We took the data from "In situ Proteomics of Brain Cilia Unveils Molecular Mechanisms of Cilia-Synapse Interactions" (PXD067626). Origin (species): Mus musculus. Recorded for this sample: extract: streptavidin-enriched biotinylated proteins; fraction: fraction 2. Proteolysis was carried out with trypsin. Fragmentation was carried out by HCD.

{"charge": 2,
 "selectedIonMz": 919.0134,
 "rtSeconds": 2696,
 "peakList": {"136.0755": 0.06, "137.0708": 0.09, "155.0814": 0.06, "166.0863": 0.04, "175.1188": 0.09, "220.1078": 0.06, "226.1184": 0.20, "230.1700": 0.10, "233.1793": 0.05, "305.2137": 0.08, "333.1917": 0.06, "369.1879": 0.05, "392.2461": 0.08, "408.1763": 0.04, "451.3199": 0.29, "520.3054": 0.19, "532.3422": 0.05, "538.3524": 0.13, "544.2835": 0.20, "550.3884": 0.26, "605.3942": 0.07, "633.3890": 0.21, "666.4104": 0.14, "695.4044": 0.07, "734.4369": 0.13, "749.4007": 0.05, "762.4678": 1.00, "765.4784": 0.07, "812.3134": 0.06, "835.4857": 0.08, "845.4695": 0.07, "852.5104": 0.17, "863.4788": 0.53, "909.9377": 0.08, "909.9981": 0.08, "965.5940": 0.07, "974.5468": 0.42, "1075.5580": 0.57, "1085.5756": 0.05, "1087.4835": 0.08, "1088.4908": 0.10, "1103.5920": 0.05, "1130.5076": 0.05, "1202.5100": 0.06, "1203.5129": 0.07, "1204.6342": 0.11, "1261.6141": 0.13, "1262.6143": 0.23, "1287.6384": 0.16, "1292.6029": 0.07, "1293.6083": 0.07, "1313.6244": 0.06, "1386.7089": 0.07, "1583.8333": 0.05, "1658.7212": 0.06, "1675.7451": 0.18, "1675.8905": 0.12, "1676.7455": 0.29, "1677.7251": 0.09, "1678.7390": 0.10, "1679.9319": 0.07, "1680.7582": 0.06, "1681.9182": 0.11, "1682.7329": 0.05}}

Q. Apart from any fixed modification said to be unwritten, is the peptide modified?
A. Yes. On the peptide: a TMTpro tag on the N-terminus and a TMTpro tag on K11.

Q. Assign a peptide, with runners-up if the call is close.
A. [TMTpro]-SQITEPDPDVK[TMTpro], 0.99

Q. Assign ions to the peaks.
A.
| m/z | ion |
|---|---|
| 762.4678 | y4+ |
| 1075.5580 | b7+ |
| 863.4788 | b5+ |
| 974.5468 | y6+ |
| 451.3199 | y1+ |
| 550.3884 | y2+ |
| 633.3890 | b3+ |
| 520.3054 | b2+ |
| 1287.6384 | b9+ |
| 734.4369 | b4+ |
| 1204.6342 | y8+ |
| 392.2461 | b1+ |
| 305.2137 | cleaved tag |
| 835.4857 | a5+ |
| 1386.7089 | b10+ |
| 605.3942 | a3+ |
| 845.4695 | b5-H2O+ |
| 1103.5920 | y7+ |
| 1085.5756 | y7-H2O+ |

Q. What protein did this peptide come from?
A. Protein IMPACT (Impact, O55091), residues 117 to 127.

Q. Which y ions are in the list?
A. y1, y2, y4, y6, y7 and y8.

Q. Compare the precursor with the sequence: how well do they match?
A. The m/z should be 919.0136 in theory, so the error is -0.2 ppm.